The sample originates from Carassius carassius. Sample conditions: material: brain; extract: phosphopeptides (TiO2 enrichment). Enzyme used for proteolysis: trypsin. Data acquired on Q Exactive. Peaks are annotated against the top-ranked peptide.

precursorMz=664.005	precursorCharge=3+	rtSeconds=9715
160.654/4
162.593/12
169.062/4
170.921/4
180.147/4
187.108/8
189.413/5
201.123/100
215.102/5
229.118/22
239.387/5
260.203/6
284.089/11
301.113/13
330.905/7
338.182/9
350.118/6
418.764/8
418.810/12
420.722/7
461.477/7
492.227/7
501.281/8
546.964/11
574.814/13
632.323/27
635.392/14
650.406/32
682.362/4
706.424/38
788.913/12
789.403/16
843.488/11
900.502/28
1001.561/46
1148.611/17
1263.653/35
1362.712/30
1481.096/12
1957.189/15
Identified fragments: 338.182 = y2 +YR | 635.392 = y5 +LAL | 706.424 = y6 +A | 843.488 = y7 +H | 900.502 = y8 +G | 1001.561 = y9 +T | 501.281 = y9^2 | 1148.611 = y10 +F | 574.814 = y10^2 | 1263.653 = y11 +D | 632.323 = y11^2 | 1362.712 = y12 +V | 788.913 = y14^2 +DV | 229.118 = b2 +DL | 201.123 = a2 | 187.108 = int(DV-CO) | 215.102 = int(DV) | 301.113 = int(GQD)
Interpretation: DLGQDVVDFTGHALALYR (high)
Molecular formula: C89H136N24O28
Theoretical neutral mass: 1988.9956 Da
Intensity explained: 69%
Backbone bonds with an ion: 11 of 17
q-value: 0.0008
Precursor neutral mass: 1988.993 Da
Termini: one end was not made by the enzyme